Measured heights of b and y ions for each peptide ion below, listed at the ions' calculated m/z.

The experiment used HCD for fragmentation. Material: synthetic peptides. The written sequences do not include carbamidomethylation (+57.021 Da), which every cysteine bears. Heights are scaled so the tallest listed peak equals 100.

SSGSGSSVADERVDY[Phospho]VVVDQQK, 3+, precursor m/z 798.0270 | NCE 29
147.113  8.0 "y1";
175.071  34.0 "b2";
232.093  11.0 "b3";
275.171  12.0 "y2";
319.125  15.0 "b4";
376.146  7.0 "b5";
403.230  18.0 "y3";
463.178  4.0 "b6";
518.257  41.0 "y4";
617.325  30.0 "y5";
714.848  6.0 "y11++";
716.394  21.0 "y6";
779.369  42.0 "y12++";
815.462  9.0 "y7";
836.883  29.0 "y13++";
838.844  3.0 "b16++";
872.401  100.0 "y14++";
921.935  46.0 "y15++";
965.451  83.0 "y16++";
1008.967  48.0 "y17++";
1037.478  76.0 "y18++";
1058.492  7.0 "y8";
1080.994  30.0 "y19++";
1109.505  52.0 "y20++";
1153.021  5.0 "y21++";
1173.519  6.0 "y9";
1272.587  3.0 "y10"

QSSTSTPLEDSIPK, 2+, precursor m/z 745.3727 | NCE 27
147.113  2.0 "y1";
216.098  18.0 "b2";
244.166  55.0 "y2";
303.130  5.0 "b3";
357.250  2.0 "y3";
404.178  4.0 "b4";
444.282  8.0 "y4";
449.748  10.0 "y8++";
491.210  2.0 "b5";
500.271  4.0 "y9++";
559.309  7.0 "y5";
592.257  3.0 "b6";
688.351  6.0 "y6";
801.435  3.0 "y7";
898.488  100.0 "y8";
999.536  26.0 "y9";
1086.568  25.0 "y10";
1187.615  13.0 "y11";
1274.647  22.0 "y12";
1343.633  1.0 "b13";
1361.679  6.0 "y13"

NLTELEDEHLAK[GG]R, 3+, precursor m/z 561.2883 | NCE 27
175.119  3.0 "y1";
228.134  12.0 "b2";
329.182  2.0 "b3";
369.722  1.0 "y5++";
417.257  3.0 "y2";
434.243  3.0 "y6++";
488.294  8.0 "y3";
491.757  4.0 "y7++";
556.278  11.0 "y8++";
601.378  6.0 "y4";
612.820  21.0 "y9++";
677.341  20.0 "y10++";
727.865  100.0 "y11++";
738.437  4.0 "y5";
784.407  2.0 "y12++";
867.480  3.0 "y6";
982.506  4.0 "y7";
1111.549  4.0 "y8";
1224.633  1.0 "y9"

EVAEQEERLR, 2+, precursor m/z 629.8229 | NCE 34
175.119  100.0 "y1";
229.118  72.9 "b2";
288.203  35.4 "y2";
300.155  22.9 "b3";
351.698  2.1 "y5++";
415.728  77.1 "y6++";
429.198  8.3 "b4";
444.304  33.3 "y3";
480.249  18.8 "y7++";
515.767  75.0 "y8++";
557.257  4.2 "b5";
565.302  100.0 "y9++";
573.347  29.2 "y4";
702.389  12.5 "y5";
815.342  2.1 "b7";
830.448  14.6 "y6";
959.490  14.6 "y7";
971.443  31.2 "b8";
1030.528  27.1 "y8";
1084.527  16.7 "b9"

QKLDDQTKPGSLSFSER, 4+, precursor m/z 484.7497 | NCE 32
175.119  18.0 "y1";
196.100  2.0 "y3++";
257.161  2.0 "b2";
269.635  10.0 "y4++";
304.162  9.0 "y2";
313.151  3.0 "y5++";
370.245  3.0 "b3";
391.194  100.0 "y3";
485.272  6.0 "b4";
490.246  4.0 "y9++";
538.262  70.0 "y4";
554.293  2.0 "y10++";
599.807  7.0 "b11++";
600.299  9.0 "b5";
625.294  71.0 "y5";
656.349  3.0 "b12++";
668.846  1.0 "y12++";
699.865  1.0 "b13++";
728.357  1.0 "b6";
738.378  2.0 "y6";
829.405  4.0 "b7";
882.432  1.0 "y8";
957.500  1.0 "b8";
979.484  6.0 "y9"